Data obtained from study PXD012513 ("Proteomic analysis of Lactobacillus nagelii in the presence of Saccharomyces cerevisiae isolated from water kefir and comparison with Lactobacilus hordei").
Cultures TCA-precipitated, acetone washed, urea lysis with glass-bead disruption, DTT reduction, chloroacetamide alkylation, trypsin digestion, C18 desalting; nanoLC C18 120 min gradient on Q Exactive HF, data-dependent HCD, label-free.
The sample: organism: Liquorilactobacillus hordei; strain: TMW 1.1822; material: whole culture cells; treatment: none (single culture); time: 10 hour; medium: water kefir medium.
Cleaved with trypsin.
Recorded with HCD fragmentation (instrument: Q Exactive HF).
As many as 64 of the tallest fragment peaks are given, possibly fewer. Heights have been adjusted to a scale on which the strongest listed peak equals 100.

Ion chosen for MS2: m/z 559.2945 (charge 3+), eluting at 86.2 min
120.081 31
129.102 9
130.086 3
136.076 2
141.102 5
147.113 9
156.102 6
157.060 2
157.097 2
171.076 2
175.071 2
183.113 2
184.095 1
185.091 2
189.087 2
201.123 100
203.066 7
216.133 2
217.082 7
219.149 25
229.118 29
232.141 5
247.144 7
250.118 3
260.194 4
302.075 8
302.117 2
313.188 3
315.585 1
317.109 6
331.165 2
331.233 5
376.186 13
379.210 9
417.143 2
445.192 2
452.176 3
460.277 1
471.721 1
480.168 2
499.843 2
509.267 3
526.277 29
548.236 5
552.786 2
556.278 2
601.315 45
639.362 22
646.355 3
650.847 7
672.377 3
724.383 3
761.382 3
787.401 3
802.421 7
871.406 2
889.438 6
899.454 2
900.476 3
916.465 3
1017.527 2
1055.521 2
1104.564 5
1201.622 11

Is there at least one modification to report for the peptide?
No, none.

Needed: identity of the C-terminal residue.
K = lysine.

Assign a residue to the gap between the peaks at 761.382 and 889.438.
The gap equals 128.056 and corresponds to glutamine (Q), which has a residue mass of 128.059.

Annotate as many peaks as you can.
imm F	120.08
y1-H2O	129.10
y1-NH3	130.09
y1	147.11
internal PS-CO	157.10
internal PS	185.09
a2	201.12
internal SK	216.13
internal FV-CO	219.15
b2	229.12
internal FV	247.14
y2	260.19
internal PSK	313.19
y3	331.23
b3	376.19
y4	460.28
y8++	509.27
y9++	552.79
y10++	601.32
y5	646.36
y11++	650.85
y12++	724.38
y6	761.38
y7	889.44
y8	1017.53
y9	1104.56
y10	1201.62

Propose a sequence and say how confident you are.
- DIFVPSKQDWEALK [99%]

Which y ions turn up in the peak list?
y1, y2, y3, y4, y5, y6, y7, y8, y9, y10, y11 and y12.